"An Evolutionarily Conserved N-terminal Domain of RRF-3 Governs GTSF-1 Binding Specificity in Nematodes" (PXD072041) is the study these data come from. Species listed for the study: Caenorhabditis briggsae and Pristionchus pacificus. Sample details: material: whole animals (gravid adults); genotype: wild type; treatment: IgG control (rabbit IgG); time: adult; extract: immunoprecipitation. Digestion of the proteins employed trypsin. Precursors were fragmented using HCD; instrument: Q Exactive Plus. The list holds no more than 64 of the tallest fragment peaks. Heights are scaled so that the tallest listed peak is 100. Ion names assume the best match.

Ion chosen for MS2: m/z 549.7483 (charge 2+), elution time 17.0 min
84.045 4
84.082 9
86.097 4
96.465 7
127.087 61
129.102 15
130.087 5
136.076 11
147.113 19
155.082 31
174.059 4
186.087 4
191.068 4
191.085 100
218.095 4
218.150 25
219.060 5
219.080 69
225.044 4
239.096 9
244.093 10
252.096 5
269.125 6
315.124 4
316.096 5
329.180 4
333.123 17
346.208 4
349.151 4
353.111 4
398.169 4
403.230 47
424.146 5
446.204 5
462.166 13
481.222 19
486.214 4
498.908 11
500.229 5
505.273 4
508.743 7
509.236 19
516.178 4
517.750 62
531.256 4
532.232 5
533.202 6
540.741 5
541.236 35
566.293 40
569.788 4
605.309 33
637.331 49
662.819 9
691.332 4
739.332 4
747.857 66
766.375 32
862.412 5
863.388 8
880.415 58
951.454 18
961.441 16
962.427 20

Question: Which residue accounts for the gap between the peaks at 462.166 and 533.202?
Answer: A residue mass of 71.037, that of alanine (A), matches the observed gap of 71.036.

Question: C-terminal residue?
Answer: K (lysine).

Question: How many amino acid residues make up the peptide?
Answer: 10 residues in total.

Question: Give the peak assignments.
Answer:
y1 +K: 147.113
y2 +A: 218.150
y3 +Q: 346.208
y4 +G: 403.230
y5 +Y: 566.293
y6 +A: 637.331
y7 +E: 766.375
y8 +N: 880.415
y9 +A: 951.454
b2 +M[Oxidation]A: 219.080
b3 +N: 333.123
b4 +E: 462.166
b5 +A: 533.202
y1-H2O: 129.102
y1-NH3: 130.087
y3-NH3: 329.180
y8-H2O: 862.412
y8-NH3: 863.388
b2-CH4SO: 155.082
b3-CH4SO: 269.125
b3-NH3: 316.096
b4-CH4SO: 398.169
b5-NH3: 516.178
a2: 191.085
parent-CH4SO^2+: 517.750
parent-H2O^2+: 540.741
parent-NH3^2+: 541.236
int(AN): 186.087
int(NE): 244.093
int(YGQ): 349.151
E-H2O immonium: 84.045
K-NH3 immonium: 84.082
Y immonium: 136.076

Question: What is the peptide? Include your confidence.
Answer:
  M[Oxidation]ANEAYGQAK [99%]

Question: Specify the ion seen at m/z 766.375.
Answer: The peak at m/z 766.375 is y7: the last 7 residues (EAYGQAK), charge 1+.